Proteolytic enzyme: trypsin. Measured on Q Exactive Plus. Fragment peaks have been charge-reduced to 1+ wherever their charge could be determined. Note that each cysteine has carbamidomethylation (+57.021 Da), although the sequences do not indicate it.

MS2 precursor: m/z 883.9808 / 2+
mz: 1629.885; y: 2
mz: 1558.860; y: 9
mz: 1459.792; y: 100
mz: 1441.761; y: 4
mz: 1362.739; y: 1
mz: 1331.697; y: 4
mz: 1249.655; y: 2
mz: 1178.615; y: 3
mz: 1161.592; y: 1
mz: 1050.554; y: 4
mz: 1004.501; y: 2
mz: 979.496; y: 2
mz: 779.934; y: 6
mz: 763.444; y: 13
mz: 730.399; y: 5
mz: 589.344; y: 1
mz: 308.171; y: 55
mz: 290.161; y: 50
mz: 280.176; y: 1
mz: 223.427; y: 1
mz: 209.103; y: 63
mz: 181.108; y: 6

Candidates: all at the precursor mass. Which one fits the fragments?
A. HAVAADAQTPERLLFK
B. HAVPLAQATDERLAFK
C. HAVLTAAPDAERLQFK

Option B. Ion types: b and y; matched: 7 for A, 13 for B and 7 for C.

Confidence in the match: 99%
Fragment assignments: 763.444 [y6] | 1050.554 [y9 +ATD] | 1178.615 [y10 +Q] | 1249.655 [y11 +A] | 1362.739 [y12 +L] | 1459.792 [y13 +P] | 730.399 [y13^2] | 1558.860 [y14 +V] | 779.934 [y14^2] | 1629.885 [y15 +A] | 209.103 [b2 +HA] | 308.171 [b3 +V] | 589.344 [b6 +PLA] | 1161.592 [y10-NH3] | 290.161 [b3-H2O] | 181.108 [a2] | 280.176 [a3]